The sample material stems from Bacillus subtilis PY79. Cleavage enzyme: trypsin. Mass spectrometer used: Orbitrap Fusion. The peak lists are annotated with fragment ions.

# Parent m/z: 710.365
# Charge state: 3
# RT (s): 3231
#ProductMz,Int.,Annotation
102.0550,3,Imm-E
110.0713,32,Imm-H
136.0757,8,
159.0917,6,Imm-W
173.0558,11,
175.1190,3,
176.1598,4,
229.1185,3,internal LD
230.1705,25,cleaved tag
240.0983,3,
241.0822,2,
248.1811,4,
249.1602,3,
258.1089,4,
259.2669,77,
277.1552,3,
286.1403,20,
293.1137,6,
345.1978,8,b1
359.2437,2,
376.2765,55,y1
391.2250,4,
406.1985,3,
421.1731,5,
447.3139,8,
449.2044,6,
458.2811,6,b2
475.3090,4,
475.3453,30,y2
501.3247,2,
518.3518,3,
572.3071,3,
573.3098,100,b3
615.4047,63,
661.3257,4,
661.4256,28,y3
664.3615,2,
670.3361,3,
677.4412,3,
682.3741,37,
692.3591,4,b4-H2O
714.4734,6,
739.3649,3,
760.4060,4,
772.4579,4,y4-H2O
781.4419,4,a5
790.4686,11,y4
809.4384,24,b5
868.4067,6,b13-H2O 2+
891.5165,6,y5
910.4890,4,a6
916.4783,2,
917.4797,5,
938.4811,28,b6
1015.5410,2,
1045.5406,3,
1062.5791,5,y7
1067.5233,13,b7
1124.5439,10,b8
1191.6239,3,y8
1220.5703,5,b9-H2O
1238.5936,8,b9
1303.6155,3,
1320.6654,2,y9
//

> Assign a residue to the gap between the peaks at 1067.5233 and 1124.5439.
The gap amounts to 57.0206; the matching residue is glycine (G) at residue mass 57.0215.

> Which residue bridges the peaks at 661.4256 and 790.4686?
Difference 129.0430, in line with glutamate (E) (residue mass 129.0426).

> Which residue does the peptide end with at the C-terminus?
K (lysine).

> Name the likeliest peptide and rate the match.
(tmt)-DLDHVEEGNTEWVK(tmt)
Posterior probability: 99%